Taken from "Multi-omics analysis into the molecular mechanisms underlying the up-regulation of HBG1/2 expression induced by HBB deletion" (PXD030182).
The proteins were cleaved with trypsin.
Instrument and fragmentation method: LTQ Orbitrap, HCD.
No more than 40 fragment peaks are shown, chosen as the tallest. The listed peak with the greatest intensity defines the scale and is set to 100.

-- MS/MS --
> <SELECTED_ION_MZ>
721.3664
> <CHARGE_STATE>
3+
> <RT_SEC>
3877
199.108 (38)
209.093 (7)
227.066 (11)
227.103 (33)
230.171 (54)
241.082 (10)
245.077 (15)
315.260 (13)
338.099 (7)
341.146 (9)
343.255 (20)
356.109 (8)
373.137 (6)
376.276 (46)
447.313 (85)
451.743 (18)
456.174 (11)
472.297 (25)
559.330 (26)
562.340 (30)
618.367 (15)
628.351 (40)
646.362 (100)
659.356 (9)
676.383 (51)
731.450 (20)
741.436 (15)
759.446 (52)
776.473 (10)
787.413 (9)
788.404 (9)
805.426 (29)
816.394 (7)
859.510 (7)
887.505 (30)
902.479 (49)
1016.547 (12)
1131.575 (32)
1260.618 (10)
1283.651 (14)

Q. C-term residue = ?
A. Lysine, i.e. K.

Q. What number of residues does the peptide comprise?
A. Peptide length = 15 residues.

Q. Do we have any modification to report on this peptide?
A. Yes, a TMT 6/10/11-plex tag on the N-terminus and a TMT 6/10/11-plex tag on K15.

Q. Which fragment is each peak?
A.
ion	m/z
int(EP-CO)	199.108
int(EP-H2O)	209.093
int(ED-H2O)	227.066
int(EP)	227.103
whole tag	230.171
int(ED)	245.077
a1	315.260
int(PEN)	341.146
b1	343.255
int(QED)	373.137
y1	376.276
y2	447.313
y6^2	451.743
int(PEND)	456.174
b2	472.297
b3	559.330
y3	562.340
a4	618.367
b4-H2O	628.351
b4	646.362
y4-NH3	659.356
y4	676.383
a5	731.450
b5-H2O	741.436
b5	759.446
y5-H2O	787.413
y5-NH3	788.404
y5	805.426
a6	859.510
b6	887.505
y6	902.479
b7	1016.547
b8	1131.575
b9	1260.618

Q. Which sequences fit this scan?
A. (tmt)-IESSLQEDEPENDAK(tmt)
Confidence: secure

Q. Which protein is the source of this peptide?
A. Complex I assembly factor TIMMDC1, mitochondrial (TIMMDC1, Q9NPL8), residues 250 to 264.

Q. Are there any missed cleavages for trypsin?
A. No.

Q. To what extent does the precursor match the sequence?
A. Error in ppm: -0.9 (calculated m/z 721.3670).